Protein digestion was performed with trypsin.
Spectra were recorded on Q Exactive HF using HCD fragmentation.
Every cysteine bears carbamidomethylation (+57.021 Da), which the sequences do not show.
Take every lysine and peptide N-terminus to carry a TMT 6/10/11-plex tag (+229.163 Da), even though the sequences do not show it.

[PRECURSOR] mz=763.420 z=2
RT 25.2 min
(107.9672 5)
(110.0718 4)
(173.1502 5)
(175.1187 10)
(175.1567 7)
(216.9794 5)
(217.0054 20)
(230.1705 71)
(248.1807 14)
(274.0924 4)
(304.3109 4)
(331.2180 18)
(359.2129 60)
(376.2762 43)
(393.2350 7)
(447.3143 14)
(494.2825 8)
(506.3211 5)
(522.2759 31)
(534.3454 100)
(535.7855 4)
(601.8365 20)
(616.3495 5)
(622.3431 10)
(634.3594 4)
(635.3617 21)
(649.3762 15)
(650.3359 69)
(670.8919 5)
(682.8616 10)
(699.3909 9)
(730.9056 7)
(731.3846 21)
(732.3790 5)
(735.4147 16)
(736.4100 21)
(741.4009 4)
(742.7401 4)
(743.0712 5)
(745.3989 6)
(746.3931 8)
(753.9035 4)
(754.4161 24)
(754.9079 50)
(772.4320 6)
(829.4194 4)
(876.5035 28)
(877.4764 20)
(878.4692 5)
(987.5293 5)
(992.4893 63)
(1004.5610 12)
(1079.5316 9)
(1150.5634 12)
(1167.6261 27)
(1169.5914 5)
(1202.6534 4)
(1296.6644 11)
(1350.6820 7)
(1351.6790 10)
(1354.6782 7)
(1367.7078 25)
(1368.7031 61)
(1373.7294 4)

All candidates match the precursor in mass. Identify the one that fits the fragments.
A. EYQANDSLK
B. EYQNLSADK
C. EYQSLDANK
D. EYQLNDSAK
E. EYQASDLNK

Best fit: D
b and y ion matches: 8 for A, 10 for B, 8 for C, 14 for D and 8 for E.

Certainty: 0.99
Ion assignments: intact tag at 230.17; a1 at 331.22; b1 at 359.21; y1 at 376.28; y2 at 447.31; a2 at 494.28; b2 at 522.28; y3 at 534.35; a3 at 622.34; y4 at 649.38; b3 at 650.34; b4-H2O at 745.40; b4-NH3 at 746.39; precursor-H2O++ at 754.42; precursor-NH3++ at 754.91; y6 at 876.50; b5 at 877.48; y7-NH3 at 987.53; b6 at 992.49; y7 at 1004.56; b7 at 1079.53; b8 at 1150.56; y8 at 1167.63